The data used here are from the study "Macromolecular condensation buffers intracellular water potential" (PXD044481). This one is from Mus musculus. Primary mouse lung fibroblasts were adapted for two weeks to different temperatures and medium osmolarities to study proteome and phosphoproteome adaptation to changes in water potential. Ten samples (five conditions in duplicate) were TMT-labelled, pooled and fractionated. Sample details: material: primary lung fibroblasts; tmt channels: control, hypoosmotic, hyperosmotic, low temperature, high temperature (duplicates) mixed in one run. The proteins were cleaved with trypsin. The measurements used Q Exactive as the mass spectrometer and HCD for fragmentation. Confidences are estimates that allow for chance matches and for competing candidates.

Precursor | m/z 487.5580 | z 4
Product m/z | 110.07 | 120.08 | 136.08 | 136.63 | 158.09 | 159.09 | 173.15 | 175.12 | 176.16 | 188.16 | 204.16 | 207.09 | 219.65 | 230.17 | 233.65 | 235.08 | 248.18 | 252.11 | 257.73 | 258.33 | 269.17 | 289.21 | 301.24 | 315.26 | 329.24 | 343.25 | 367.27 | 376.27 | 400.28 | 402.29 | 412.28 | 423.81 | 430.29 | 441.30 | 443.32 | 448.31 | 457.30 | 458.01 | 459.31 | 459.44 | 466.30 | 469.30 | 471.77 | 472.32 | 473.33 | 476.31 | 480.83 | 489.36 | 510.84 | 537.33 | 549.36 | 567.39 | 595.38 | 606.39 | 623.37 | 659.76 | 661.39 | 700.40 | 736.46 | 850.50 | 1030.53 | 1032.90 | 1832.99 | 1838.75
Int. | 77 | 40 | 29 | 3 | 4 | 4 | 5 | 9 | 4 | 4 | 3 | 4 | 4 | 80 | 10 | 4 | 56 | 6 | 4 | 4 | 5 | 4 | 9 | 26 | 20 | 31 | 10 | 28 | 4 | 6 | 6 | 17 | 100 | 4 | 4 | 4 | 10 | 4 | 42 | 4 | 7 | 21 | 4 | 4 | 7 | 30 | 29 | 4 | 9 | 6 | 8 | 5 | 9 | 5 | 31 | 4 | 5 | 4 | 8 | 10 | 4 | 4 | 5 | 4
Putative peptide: (+229.16)-VFFINHNIK(+229.16)K(+229.16)
Probability correct: 99%
Formula: C85[13C]12H154N19[15N]3O19 | Calculated mass: 1946.2074 Da | Precursor error: -2.3 ppm | Bond coverage: 9 of 9 | Protein's organism: Mus musculus
Marked peaks:
- 376.27: y1
- 367.27: y2^2
- 423.81: y3^2
- 480.83: y4^2
- 549.36: y5^2
- 606.39: y6^2
- 329.24: b1
- 476.31: b2
- 623.37: b3
- 736.46: b4
- 850.50: b5
- 472.32: y4-NH3^2
- 301.24: a1
- 448.31: a2
- 595.38: a3
- 110.07: immonium H
- 120.08: immonium F
- 230.17: whole tag